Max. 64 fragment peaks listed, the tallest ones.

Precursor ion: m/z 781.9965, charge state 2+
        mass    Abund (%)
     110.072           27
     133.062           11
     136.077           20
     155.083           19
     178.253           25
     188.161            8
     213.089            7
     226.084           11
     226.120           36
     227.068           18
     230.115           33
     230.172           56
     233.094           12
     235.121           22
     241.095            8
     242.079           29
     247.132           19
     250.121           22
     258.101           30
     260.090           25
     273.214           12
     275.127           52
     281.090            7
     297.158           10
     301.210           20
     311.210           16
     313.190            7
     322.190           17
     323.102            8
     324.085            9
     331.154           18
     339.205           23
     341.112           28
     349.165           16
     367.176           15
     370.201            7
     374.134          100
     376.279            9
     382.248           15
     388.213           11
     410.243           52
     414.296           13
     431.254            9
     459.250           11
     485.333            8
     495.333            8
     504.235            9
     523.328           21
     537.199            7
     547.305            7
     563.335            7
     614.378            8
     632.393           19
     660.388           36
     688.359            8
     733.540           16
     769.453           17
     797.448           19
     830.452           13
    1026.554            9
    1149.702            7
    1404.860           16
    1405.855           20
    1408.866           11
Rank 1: (+229.16)-ALAETDK(+229.16)K(+229.16) (prob. 90%)
Mods: a TMT 6/10/11-plex tag on the N-terminus, a TMT 6/10/11-plex tag on K7 and a TMT 6/10/11-plex tag on K8; Calculated monoisotopic mass: 1561.9648 Da; Mass error: +8.7 ppm; Share of listed intensity explained: 14%; Protein's organism: Desulfitobacterium hafniense; Precursor neutral mass: 1561.978 Da; Order not fixed by the main ion series: T5-D6
Fragment annotation: 230.172 tag ion, 273.214 a1, 301.210 b1, 376.279 y1, 414.296 b2, 485.333 b3, 614.378 b4, 733.540 y2, 830.452 b6, 1149.702 y6

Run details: In terms of species, the sample is from Desulfitobacterium hafniense DCB-2. Digestion: trypsin. Fragmentation by HCD; spectra measured on Orbitrap Fusion Lumos.